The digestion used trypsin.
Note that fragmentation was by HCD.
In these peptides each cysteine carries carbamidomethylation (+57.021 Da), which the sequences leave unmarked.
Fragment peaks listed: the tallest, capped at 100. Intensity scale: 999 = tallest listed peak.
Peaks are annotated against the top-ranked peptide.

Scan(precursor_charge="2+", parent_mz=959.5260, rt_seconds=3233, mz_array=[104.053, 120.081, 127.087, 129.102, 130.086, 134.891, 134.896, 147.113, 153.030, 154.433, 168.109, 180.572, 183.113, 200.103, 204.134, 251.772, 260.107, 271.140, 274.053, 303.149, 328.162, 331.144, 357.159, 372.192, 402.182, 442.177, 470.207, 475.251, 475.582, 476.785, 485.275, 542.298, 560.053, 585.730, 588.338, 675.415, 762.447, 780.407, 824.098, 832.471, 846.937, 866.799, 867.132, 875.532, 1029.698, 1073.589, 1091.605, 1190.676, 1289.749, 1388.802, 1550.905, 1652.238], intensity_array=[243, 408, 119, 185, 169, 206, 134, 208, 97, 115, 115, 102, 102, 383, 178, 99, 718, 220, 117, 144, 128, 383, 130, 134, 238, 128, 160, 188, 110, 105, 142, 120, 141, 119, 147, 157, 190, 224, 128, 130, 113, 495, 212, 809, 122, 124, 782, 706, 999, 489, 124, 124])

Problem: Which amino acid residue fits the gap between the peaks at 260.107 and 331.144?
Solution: The two peaks differ by 71.037; this matches alanine (A), residue mass 71.037.

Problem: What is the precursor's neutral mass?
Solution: With 1.00728 as the proton mass, (m/z − 1.00728) × 2 = 1917.037 Da.

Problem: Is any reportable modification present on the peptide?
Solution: No modifications to list.

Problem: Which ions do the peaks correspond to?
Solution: y1 147.11, y6 675.42, y7 762.45, y8 875.53, y10 1091.61, y11 1190.68, y12 1289.75, y13 1388.80, b3 260.11, b4 331.14, b5 402.18, y1-H2O 129.10, y1-NH3 130.09, y10-H2O 1073.59, a4 303.15, int. AQ 200.10, int. AAQ 271.14, int. GAAQ 328.16, imm. M 104.05

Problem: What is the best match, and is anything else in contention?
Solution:
1. AMGAAQVVVTDLSASRLTK [confident]

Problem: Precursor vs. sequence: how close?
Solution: From the calculated m/z, 959.5249, an error of +1.1 ppm follows.